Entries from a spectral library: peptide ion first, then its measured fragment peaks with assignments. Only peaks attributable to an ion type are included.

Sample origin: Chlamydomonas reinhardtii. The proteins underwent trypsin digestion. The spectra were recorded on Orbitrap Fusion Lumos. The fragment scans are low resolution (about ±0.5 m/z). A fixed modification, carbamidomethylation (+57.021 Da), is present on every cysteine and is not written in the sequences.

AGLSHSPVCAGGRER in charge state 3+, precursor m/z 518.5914
129.10 [0.25] [b2]
175.12 [0.20] [y1]
403.21 [0.24] [y7++]
466.21 [0.10] [b5]
501.25 [1.00] [y9++]
544.74 [0.69] [y10++]
613.29 [0.26] [y11++]
657.29 [0.15] [y12++]
805.38 [0.09] [y7]
Est. probability: 0.99

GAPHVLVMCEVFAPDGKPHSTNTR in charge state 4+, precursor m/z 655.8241
406.77 [0.13] [y7++]
462.25 [0.14] [b5]
499.30 [0.13] [y9++]
575.37 [0.17] [b6]
578.32 [0.12] [y5]
605.34 [0.47] [y11++]
640.91 [0.22] [y12++]
674.43 [0.30] [b7]
675.45 [0.10] [b7 isotope]
714.39 [0.12] [y13++]
715.40 [0.11] [y6]
777.45 [0.20] [a8]
805.48 [0.19] [b8]
806.51 [0.09] [b8 isotope]
812.42 [1.00] [y7]
813.42 [0.44] [y7 isotope]
965.48 [0.09] [b9]
1094.54 [0.18] [b10]
1209.76 [0.11] [y11]
1210.65 [0.08] [y11 isotope]
Est. probability: 0.99

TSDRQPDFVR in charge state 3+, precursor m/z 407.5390
120.11 [0.33] [immonium F]
157.08 [0.23] [y1-H2O]
161.01 [0.23] [a2]
175.10 [0.96] [y1]
274.11 [0.19] [y2]
421.25 [1.00] [y3]
422.28 [0.23] [y3 isotope]
459.23 [0.45] [y7++]
516.75 [0.17] [y8++]
536.28 [0.36] [y4]
560.23 [0.41] [y9++]
633.37 [0.49] [y5]
634.36 [0.20] [y5 isotope]
744.39 [0.16] [y6-NH3]
Est. probability: 0.99

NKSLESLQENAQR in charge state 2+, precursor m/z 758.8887
175.09 [1.00] [y1]
226.15 [0.94] [b2-NH3]
243.16 [0.89] [b2]
312.20 [0.44] [b3-H2O]
443.23 [0.40] [b4]
617.20 [0.48] [y5]
659.43 [0.33] [b6]
745.40 [0.46] [y6]
945.53 [0.86] [y8]
1057.57 [0.35] [y9-NH3]
1074.54 [0.34] [y9]
1187.65 [0.39] [y10]
1274.71 [0.58] [y11]
Est. probability: 0.99

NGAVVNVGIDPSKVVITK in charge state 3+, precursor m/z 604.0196
147.11 [0.51] [y1]
155.13 [0.32] [b2-NH3]
172.05 [0.80] [b2]
226.15 [0.30] [b3-NH3]
243.13 [1.00] [b3]
248.18 [0.44] [y2]
342.23 [0.35] [b4]
419.33 [0.40] [y12+++]
436.28 [0.39] [y8++]
470.23 [0.30] [b10++]
628.33 [0.30] [y12++]
871.58 [0.75] [y8]
986.65 [0.55] [y9]
1156.80 [0.53] [y11]
1157.88 [0.30] [y11 isotope]
Est. probability: 0.99